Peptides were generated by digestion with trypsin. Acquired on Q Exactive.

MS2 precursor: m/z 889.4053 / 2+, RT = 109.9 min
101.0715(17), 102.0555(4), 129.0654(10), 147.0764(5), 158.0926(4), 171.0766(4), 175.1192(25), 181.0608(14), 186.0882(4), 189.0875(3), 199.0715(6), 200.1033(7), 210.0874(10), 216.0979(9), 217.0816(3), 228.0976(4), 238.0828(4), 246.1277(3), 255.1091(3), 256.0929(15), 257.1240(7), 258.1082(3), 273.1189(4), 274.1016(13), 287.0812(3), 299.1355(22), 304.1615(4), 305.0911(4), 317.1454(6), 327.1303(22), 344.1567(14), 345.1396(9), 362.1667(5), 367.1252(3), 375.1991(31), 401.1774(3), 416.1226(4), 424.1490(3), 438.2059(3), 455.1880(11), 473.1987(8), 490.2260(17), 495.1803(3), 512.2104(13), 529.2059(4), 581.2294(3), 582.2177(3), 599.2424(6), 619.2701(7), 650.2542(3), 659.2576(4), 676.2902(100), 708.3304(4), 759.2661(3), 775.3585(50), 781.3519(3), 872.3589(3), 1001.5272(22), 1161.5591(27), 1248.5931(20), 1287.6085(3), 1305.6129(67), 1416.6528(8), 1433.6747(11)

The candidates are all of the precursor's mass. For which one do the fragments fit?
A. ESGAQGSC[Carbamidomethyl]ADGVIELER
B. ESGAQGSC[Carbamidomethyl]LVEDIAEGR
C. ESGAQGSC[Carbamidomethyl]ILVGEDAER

ESGAQGSC[Carbamidomethyl]ILVGEDAER, option C. Per candidate, the matched b and y ions number 12 for A, 11 for B and 16 for C.

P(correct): 99%
Peak identities:
y6 676.2902
y12 1305.6129
y7 775.3585
y3 375.1991
y10 1161.5591
y1 175.1192
b4-H2O 327.1303
y9 1001.5272
y11 1248.5931
imm Q 101.0715
y4 490.2260
b3-H2O 256.0929
internal-SGAQ 344.1567
b3 274.1016
b6-H2O 512.2104
y13 1433.6747
b5-H2O 455.1880
internal-GA 129.0654
b4 345.1396
internal-SGA 216.0979
y13-NH3 1416.6528
b5 473.1987
internal-AQ 200.1033
y5 619.2701
internal-GAQ 257.1240
b7-H2O 599.2424
b2-H2O 199.0715
a4 317.1454
y13-H2O++ 708.3304
a1 102.0555
internal-QGS 273.1189
internal-QG 186.0882
y1-NH3 158.0926
y2 304.1615
internal-GSC[Carbamidomethyl] 305.0911
y6-NH3 659.2576
b9-H2O 872.3589
b2 217.0816
y12-H2O 1287.6085
a2 189.0875
internal-GSC[Carbamidomethyl]-H2O 287.0812
b8-H2O 759.2661
internal-QGS-H2O 255.1091